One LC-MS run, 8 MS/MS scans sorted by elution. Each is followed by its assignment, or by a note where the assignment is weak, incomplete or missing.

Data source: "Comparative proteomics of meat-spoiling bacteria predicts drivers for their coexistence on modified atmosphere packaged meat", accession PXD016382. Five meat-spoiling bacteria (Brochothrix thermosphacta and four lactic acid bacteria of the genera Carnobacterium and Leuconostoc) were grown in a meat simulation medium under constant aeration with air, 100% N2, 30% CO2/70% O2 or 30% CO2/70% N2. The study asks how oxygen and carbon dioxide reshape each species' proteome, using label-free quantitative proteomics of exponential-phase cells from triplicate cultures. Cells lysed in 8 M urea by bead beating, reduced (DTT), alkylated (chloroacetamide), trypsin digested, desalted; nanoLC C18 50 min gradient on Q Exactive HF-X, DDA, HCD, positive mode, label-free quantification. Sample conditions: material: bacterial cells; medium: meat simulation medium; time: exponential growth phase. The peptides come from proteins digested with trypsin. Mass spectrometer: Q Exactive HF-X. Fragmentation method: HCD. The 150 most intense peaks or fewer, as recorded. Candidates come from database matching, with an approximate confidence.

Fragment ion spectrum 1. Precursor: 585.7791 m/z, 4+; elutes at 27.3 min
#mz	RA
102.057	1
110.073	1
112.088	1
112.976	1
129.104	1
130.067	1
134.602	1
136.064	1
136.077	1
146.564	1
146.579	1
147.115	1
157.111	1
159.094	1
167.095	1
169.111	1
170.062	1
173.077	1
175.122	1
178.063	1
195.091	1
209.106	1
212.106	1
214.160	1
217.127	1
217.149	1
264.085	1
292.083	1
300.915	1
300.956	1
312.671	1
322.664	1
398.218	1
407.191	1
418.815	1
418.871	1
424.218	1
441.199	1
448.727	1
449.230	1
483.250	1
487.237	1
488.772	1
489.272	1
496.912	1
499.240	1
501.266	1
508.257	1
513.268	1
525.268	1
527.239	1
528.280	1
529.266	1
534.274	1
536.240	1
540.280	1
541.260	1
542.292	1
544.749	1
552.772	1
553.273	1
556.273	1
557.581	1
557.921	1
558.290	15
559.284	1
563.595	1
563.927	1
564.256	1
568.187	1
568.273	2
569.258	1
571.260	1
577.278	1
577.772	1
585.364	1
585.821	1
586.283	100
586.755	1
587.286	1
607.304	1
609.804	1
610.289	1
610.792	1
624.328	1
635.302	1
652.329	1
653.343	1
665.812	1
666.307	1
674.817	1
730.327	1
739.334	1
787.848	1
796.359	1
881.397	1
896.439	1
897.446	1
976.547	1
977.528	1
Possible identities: {"WATHGVPNEEN(deam)AHPHQSQSGR": 0.50, "WATHGVPNEENAHPHQSQSGR isolated at M+1": 0.10, "other": 0.40}
Peak labels, assuming the first: 102.057 is immonium E, 110.073 is immonium H, 112.088 is immonium R-NH3, 157.111 is y1-H2O, 159.094 is immonium W, 175.122 is y1, 322.664 is y6-H2O++, 407.191 is y11+++, 448.727 is y8++, 449.230 is y8++ iso1, 508.257 is y9-H2O++, 534.274 is y5, 552.772 is y10++, 553.273 is y10++ iso1, 563.595 is y15+++, 563.927 is y15+++ iso1, 564.256 is y15+++ iso2, 610.289 is y11++, 610.792 is y11++ iso1, 624.328 is a6, 652.329 is b6, 665.812 is y12-H2O++, 666.307 is y12-NH3++, 674.817 is y12++, 730.327 is y13-H2O++, 739.334 is y13++, 787.848 is y14-NH3++, 796.359 is y14++, 896.439 is y8, 897.446 is y8 iso1

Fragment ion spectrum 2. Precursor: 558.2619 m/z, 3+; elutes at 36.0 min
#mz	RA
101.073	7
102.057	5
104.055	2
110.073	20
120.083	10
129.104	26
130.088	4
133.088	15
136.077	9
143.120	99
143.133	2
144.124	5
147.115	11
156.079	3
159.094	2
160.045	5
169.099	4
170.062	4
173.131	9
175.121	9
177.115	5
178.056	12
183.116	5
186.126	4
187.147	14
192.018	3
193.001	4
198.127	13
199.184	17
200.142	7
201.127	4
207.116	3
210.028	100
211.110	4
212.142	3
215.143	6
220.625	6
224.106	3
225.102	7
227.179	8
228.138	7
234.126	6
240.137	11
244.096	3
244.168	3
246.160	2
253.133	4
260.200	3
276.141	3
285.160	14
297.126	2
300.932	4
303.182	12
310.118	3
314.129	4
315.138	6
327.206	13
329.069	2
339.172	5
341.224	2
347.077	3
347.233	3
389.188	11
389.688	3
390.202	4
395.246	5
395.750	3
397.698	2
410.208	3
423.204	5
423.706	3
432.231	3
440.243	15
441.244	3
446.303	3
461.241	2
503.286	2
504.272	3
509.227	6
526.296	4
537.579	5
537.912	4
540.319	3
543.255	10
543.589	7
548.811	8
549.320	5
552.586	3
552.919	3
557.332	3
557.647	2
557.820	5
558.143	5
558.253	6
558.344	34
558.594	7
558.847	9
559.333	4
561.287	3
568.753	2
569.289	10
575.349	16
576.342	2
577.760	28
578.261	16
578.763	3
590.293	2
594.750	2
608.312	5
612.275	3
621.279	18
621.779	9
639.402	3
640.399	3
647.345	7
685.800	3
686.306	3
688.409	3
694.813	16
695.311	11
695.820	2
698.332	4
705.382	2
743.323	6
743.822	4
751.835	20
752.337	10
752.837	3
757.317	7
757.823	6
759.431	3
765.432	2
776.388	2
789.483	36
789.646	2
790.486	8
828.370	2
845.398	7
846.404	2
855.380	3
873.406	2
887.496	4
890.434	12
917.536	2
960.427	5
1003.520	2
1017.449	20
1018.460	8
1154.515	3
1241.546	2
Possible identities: {"(cam)-LNFSHGDFEEHGAR": 0.85, "other": 0.15}
Peak labels: 102.057 is immonium E, 110.073 is immonium H, 120.083 is immonium F, 143.120 is a1, 144.124 is a1 iso1, 175.121 is y1, 220.625 is y4++, 246.160 is y2, 276.141 is y5-H2O++, 285.160 is b2, 303.182 is y3, 310.118 is HGD internal, 423.204 is y7++, 423.706 is y7++ iso1, 432.231 is b3, 440.243 is y4, 441.244 is y4 iso1, 509.227 is y9++, 552.586 is precursor-NH3+++, 552.919 is precursor-NH3+++ iso1, 568.753 is y10-H2O++, 569.289 is y5, 577.760 is y10++, 578.261 is y10++ iso1, 578.763 is y10++ iso2, 612.275 is y11-H2O++, 621.279 is y11++, 621.779 is y11++ iso1, 685.800 is b11++, 686.306 is y12-NH3++, 694.813 is y12++, 695.311 is y12++ iso1, 698.332 is y6, 743.323 is y13-NH3++, 743.822 is y13-NH3++ iso1, 751.835 is y13++, 752.337 is y13++ iso1, 752.837 is y13++ iso2, 828.370 is b7, 845.398 is y7, 846.404 is y7 iso1, 960.427 is y8, 1017.449 is y9, 1018.460 is y9 iso1, 1154.515 is y10, 1241.546 is y11

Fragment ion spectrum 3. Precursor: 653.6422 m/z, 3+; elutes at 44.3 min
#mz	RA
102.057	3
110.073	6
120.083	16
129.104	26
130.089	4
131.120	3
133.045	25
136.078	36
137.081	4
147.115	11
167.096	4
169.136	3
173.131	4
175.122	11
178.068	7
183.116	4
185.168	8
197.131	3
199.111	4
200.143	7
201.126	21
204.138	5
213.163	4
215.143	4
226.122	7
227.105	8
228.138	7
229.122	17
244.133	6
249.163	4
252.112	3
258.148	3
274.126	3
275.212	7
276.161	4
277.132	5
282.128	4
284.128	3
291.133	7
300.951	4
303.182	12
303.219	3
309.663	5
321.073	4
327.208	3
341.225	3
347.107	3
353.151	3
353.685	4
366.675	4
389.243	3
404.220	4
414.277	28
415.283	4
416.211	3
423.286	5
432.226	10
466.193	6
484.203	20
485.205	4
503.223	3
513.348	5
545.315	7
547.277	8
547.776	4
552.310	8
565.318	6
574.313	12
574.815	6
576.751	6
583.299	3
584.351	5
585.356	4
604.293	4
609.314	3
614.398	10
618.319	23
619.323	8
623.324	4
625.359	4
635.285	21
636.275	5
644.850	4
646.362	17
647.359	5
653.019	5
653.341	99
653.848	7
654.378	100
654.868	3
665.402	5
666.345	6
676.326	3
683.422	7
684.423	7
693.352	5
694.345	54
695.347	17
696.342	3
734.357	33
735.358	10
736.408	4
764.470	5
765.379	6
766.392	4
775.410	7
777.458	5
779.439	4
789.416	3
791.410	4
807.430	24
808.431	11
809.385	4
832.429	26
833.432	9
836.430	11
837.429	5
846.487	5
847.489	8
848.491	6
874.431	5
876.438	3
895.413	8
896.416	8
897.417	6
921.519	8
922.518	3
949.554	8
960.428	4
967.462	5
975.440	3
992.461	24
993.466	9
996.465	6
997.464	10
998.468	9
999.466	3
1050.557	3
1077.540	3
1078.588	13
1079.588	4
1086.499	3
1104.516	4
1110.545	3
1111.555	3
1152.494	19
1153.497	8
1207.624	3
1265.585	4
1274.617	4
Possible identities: {"(cam)-HGMTPIIC(cam)C(cam)GETLEQR": 0.40, "H(cam)GMTPIIC(cam)C(cam)GETLEQR": 0.25, "other": 0.35}
Peak labels, assuming the first: 102.057 is immonium E, 110.073 is immonium H, 133.045 is immonium C(cam), 167.096 is a1, 175.122 is y1, 252.112 is b2, 282.128 is b5-H2O++, 291.133 is b5++, 303.182 is y2, 347.107 is C(cam)GE internal, 404.220 is b7++, 432.226 is y3, 466.193 is b4-H2O, 484.203 is b4, 485.205 is b4 iso1, 545.315 is y4, 576.751 is y9++, 646.362 is y5, 647.359 is y5 iso1, 666.345 is a6, 694.345 is b6, 695.347 is b6 iso1, 775.410 is y6, 779.439 is a7, 789.416 is b7-H2O, 807.430 is b7, 808.431 is b7 iso1, 832.429 is y7, 833.432 is y7 iso1, 967.462 is b8, 975.440 is y8-NH3, 992.461 is y8, 993.466 is y8 iso1, 1152.494 is y9, 1153.497 is y9 iso1, 1265.585 is y10

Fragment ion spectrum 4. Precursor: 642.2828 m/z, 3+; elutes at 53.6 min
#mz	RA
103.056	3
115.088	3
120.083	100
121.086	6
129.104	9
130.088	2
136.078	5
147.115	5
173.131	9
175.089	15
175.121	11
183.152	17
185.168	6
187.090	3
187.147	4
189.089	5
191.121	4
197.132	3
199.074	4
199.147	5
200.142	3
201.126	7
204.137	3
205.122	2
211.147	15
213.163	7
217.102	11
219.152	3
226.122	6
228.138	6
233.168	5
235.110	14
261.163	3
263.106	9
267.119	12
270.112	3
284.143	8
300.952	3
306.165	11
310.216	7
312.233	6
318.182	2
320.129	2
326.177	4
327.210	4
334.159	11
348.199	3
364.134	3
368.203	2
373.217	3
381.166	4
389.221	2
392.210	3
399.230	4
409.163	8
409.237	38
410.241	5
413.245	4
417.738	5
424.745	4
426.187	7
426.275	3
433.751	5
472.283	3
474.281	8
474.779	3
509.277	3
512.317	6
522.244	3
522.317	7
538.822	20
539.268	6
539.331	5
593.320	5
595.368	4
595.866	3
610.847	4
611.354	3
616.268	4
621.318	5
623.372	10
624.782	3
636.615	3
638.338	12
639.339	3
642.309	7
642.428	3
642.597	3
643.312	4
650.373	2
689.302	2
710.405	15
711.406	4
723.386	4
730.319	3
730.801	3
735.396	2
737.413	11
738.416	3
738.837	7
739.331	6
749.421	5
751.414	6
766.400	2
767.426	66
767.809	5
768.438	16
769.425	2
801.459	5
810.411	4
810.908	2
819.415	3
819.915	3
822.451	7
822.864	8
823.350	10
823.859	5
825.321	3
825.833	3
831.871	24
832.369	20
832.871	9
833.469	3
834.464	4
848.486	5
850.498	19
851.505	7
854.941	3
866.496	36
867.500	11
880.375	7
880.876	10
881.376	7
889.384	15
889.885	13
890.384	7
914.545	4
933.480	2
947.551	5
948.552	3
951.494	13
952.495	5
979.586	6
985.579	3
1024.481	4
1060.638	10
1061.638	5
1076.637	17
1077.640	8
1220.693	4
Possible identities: not identified

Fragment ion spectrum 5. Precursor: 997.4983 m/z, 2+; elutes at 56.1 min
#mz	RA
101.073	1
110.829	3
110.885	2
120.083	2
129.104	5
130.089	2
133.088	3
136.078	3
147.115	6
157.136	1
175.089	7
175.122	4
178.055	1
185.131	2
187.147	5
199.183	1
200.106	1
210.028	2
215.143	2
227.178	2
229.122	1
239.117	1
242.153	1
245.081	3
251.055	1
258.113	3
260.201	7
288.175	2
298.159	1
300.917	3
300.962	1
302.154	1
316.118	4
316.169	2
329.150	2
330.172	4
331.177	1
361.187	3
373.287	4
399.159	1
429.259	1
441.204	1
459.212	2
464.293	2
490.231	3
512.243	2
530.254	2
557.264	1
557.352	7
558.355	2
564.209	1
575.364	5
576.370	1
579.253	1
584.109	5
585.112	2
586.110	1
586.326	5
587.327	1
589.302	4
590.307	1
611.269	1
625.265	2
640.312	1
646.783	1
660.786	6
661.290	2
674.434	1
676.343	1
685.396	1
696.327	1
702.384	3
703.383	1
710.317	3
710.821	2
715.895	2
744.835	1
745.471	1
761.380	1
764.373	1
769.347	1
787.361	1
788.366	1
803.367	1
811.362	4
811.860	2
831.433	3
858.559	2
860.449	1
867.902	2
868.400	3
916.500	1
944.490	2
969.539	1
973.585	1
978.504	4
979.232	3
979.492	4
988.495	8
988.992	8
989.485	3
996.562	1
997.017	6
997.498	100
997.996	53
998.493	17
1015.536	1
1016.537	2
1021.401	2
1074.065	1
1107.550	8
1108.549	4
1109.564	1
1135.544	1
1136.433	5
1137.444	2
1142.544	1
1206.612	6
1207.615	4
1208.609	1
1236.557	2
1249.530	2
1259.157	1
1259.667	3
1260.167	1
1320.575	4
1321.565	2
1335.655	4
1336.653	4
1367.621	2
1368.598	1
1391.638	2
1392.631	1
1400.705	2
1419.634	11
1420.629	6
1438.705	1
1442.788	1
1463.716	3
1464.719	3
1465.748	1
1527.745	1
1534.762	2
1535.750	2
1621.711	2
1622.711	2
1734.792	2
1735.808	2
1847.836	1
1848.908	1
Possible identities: {"YGNNDDRADDIAVW(ox)LLK": 0.90}
Peak labels: 129.104 is y1-H2O, 130.089 is y1-NH3, 136.078 is immonium Y, 147.115 is y1, 260.201 is y2, 373.287 is y3, 429.259 is W(ox)LL internal, 557.352 is y4-H2O, 558.355 is y4-H2O iso1, 564.209 is b5, 575.364 is y4, 576.370 is y4 iso1, 625.265 is b11++, 660.786 is b12++, 661.290 is b12++ iso1, 674.434 is y5, 710.317 is b13++, 710.821 is b13++ iso1, 715.895 is y12++, 745.471 is y6, 811.362 is b14++, 811.860 is b14++ iso1, 858.559 is y7, 867.902 is b15++, 868.400 is b15++ iso1, 973.585 is y8, 988.495 is precursor-H2O++, 988.992 is precursor-H2O++ iso1, 989.485 is precursor-H2O++ iso2, 997.498 is precursor++, 997.996 is precursor++ iso1, 998.493 is precursor++ iso2, 1136.433 is b10, 1137.444 is b10 iso1, 1249.530 is b11, 1320.575 is b12, 1391.638 is a13, 1392.631 is a13 iso1, 1419.634 is b13, 1420.629 is b13 iso1, 1621.711 is b14, 1622.711 is b14 iso1, 1734.792 is b15, 1735.808 is b15 iso1

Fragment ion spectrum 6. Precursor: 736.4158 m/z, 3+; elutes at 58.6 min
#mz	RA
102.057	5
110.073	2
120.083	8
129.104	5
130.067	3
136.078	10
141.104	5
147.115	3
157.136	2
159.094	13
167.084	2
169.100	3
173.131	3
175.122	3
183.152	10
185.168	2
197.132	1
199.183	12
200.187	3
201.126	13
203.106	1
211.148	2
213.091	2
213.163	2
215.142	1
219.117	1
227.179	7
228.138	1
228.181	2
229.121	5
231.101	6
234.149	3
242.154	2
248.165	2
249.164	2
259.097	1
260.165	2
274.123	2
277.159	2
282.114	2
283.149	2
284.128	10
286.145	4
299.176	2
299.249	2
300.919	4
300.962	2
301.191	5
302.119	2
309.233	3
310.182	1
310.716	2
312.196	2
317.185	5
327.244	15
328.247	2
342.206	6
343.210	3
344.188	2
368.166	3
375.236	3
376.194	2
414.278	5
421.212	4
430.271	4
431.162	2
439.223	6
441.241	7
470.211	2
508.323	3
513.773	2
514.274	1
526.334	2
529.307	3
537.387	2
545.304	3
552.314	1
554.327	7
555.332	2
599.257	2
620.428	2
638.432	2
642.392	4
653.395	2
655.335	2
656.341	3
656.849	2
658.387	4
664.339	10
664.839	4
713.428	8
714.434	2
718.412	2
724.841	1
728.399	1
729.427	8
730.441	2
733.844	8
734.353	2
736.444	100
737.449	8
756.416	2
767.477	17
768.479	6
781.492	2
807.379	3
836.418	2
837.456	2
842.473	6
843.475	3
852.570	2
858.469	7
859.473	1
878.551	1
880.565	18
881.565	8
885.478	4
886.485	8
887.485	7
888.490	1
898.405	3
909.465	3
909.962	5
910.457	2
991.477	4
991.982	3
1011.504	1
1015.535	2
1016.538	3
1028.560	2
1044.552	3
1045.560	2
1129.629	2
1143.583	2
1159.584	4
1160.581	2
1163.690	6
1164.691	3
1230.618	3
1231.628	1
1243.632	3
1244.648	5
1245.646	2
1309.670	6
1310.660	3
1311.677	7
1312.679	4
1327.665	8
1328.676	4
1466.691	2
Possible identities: {"KVVPITEIPADWEALDIGP(ox)K": 0.70, "other": 0.30}
Peak labels: 102.057 is immonium E, 129.104 is y1-H2O, 147.115 is y1, 159.094 is y3++, 211.148 is b2-NH3, 242.154 is y2-H2O, 260.165 is y2, 284.128 is PAD internal, 286.145 is DIG internal, 299.176 is y3-H2O, 299.249 is a3, 309.233 is b3-H2O, 310.716 is b6-H2O++, 312.196 is PIT internal, 317.185 is y3, 327.244 is b3, 328.247 is b3 iso1, 342.206 is LDI internal, 344.188 is ITE internal, 375.236 is b7-H2O++, 430.271 is y4, 431.162 is DWE internal, 441.241 is PITE internal, 470.211 is PADW internal, 513.773 is y9-H2O++, 514.274 is y9-H2O++ iso1, 537.387 is b5, 545.304 is y5, 554.327 is PITEI internal, 555.332 is PITEI internal iso1, 599.257 is PADWE internal, 620.428 is b6-H2O, 638.432 is b6, 655.335 is y12-H2O++, 658.387 is y6, 664.339 is y12++, 664.839 is y12++ iso1, 729.427 is y7, 767.477 is b7, 768.479 is b7 iso1, 852.570 is a8, 858.469 is y8, 859.473 is y8 iso1, 880.565 is b8, 881.565 is b8 iso1, 1044.552 is y9, 1045.560 is y9 iso1, 1159.584 is y10, 1160.581 is y10 iso1, 1163.690 is b11, 1164.691 is b11 iso1, 1230.618 is y11, 1231.628 is y11 iso1, 1309.670 is y12-H2O, 1327.665 is y12, 1328.676 is y12 iso1

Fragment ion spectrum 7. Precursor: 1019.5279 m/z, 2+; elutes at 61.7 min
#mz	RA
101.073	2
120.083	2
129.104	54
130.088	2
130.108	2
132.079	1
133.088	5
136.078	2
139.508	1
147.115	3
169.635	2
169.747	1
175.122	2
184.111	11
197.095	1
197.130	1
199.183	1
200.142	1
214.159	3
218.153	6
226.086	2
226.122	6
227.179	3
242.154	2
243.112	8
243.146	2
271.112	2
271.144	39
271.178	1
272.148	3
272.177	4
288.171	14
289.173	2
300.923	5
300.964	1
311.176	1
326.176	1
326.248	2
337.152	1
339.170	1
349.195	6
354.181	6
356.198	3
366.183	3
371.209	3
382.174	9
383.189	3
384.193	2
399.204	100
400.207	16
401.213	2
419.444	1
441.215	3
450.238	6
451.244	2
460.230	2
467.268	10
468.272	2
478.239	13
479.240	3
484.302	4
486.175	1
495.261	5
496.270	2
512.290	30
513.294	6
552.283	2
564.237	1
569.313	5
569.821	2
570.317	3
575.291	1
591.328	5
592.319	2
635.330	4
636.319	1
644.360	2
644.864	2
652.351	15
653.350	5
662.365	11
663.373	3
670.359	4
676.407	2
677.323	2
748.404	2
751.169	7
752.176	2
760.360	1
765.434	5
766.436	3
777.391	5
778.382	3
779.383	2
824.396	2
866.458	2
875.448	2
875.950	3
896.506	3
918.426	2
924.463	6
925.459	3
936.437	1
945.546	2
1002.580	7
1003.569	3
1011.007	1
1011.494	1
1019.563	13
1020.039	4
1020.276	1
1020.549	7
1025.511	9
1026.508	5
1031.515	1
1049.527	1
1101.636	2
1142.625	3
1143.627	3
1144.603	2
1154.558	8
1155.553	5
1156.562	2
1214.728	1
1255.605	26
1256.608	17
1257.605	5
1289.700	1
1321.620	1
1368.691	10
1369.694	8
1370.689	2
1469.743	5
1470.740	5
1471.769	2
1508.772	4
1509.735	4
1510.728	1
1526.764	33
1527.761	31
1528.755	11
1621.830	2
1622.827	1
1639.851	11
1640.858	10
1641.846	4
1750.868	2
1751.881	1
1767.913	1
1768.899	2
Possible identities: {"(cam)-VNQIGTLTETFDAIEMAK": 0.60, "other": 0.40}
Peak labels: 101.073 is immonium Q, 120.083 is immonium F, 129.104 is a1, 130.088 is y1-NH3, 130.108 is a1 iso1, 147.115 is y1, 200.142 is y2-H2O, 214.159 is QI-CO internal, 218.153 is y2, 242.154 is QI internal, 243.112 is NQ internal, 243.146 is a2, 271.144 is b2, 272.148 is b2 iso1, 349.195 is y3, 356.198 is NQI internal, 371.209 is a3, 382.174 is b3-NH3, 399.204 is b3, 400.207 is b3 iso1, 401.213 is b3 iso2, 460.230 is y4-H2O, 478.239 is y4, 479.240 is y4 iso1, 495.261 is b4-NH3, 512.290 is b4, 513.294 is b4 iso1, 552.283 is b5-NH3, 569.313 is b5, 570.317 is b5 iso1, 591.328 is y5, 644.360 is y6-H2O, 652.351 is b6-H2O, 653.350 is b6-H2O iso1, 662.365 is y6, 663.373 is y6 iso1, 670.359 is b6, 760.360 is y7-NH3, 765.434 is b7-H2O, 766.436 is b7-H2O iso1, 777.391 is y7, 875.448 is y16-H2O++, 875.950 is y16-NH3++, 924.463 is y8, 925.459 is y8 iso1, 1011.007 is precursor-NH3++, 1025.511 is y9, 1026.508 is y9 iso1, 1154.558 is y10, 1155.553 is y10 iso1, 1156.562 is y10 iso2, 1255.605 is y11, 1256.608 is y11 iso1, 1257.605 is y11 iso2, 1368.691 is y12, 1369.694 is y12 iso1, 1370.689 is y12 iso2, 1469.743 is y13, 1470.740 is y13 iso1, 1509.735 is y14-NH3, 1510.728 is y14-NH3 iso1, 1526.764 is y14, 1527.761 is y14 iso1, 1528.755 is y14 iso2, 1621.830 is y15-H2O, 1622.827 is y15-H2O iso1, 1639.851 is y15, 1640.858 is y15 iso1, 1750.868 is y16-NH3, 1751.881 is y16-NH3 iso1, 1767.913 is y16

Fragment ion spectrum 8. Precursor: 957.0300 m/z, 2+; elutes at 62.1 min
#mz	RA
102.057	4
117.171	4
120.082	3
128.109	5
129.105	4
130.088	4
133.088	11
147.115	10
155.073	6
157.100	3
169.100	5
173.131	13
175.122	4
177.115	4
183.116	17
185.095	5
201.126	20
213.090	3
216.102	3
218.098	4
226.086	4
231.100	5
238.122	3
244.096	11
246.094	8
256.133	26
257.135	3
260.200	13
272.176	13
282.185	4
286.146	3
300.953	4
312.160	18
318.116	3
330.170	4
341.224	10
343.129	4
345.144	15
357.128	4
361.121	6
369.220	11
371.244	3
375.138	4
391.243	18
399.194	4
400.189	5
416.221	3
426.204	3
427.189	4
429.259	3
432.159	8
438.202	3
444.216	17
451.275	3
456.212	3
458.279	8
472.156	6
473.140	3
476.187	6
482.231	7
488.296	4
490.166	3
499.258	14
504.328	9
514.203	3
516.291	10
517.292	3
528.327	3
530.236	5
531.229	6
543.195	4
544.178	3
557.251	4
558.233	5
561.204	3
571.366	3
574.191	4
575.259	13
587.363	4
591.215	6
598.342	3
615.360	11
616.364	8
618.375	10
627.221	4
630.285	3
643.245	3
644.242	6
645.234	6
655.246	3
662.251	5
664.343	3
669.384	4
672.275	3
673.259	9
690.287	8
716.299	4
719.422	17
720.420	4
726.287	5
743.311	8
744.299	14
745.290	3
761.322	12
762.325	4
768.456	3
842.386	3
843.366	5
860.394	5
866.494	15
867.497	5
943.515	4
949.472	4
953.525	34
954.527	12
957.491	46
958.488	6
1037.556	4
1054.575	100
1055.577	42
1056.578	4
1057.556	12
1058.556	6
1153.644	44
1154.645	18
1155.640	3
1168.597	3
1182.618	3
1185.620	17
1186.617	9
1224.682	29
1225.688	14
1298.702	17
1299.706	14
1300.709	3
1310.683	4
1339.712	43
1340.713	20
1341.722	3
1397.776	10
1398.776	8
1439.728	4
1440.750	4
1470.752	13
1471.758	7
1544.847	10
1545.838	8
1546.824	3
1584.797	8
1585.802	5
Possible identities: {"SPAIFVIQNN(-nh3)GFAISVPR": 0.35, "SPAIFVIQN(-nh3)NGFAISVPR": 0.30, "SPAIFVIQ(-nh3)NNGFAISVPR": 0.05, "other": 0.30}
Peak labels, assuming the first: 120.082 is immonium F, 157.100 is a2, 175.122 is y1, 185.095 is b2, 238.122 is b3-H2O, 256.133 is b3, 257.135 is b3 iso1, 272.176 is y2, 341.224 is a4, 369.220 is b4, 371.244 is y3, 458.279 is y4, 488.296 is a5, 516.291 is b5, 517.292 is b5 iso1, 571.366 is y5, 587.363 is a6, 615.360 is b6, 616.364 is b6 iso1, 943.515 is y9, 953.525 is b9-NH3, 954.527 is b9-NH3 iso1, 1057.556 is y10, 1058.556 is y10 iso1, 1168.597 is y11-NH3, 1185.620 is y11, 1186.617 is y11 iso1, 1298.702 is y12, 1299.706 is y12 iso1, 1300.709 is y12 iso2, 1397.776 is y13, 1398.776 is y13 iso1, 1544.847 is y14, 1545.838 is y14 iso1